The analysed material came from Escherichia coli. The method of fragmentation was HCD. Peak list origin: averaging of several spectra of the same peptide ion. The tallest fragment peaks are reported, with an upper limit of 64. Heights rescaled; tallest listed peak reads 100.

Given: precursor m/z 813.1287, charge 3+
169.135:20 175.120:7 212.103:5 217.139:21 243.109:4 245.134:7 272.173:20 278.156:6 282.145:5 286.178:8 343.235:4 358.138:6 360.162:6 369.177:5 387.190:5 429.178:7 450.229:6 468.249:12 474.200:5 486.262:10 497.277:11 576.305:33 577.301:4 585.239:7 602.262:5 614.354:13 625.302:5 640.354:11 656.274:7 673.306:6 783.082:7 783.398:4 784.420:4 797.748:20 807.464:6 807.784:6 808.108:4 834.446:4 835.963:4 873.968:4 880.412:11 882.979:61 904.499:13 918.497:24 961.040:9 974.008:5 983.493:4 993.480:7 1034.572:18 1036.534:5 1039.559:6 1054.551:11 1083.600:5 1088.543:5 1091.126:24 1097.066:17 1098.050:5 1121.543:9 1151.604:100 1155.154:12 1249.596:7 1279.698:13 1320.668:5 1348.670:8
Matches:
1. KQLFIHRPTIGLNEYLIEPR | strong
Modifications: none | Molecular formula: C113H181N31O29 | Calculated monoisotopic mass: 2436.3641 Da | Backbone bonds with an ion: 8 of 19 | Source protein: Stress response kinase A (srkA, P0C0K3) | Protein positions: 138-157 | Taxon: Escherichia coli
Fragment ions: {"175.12": "y1+", "272.17": "y2+", "835.96": "y14++", "904.50": "y15++", "961.04": "y16++", "1034.57": "y17++", "1091.13": "y18++", "1155.15": "y19++", "1083.60": "b18++", "497.28": "y4-NH3+", "807.46": "precursor-NH3+++"}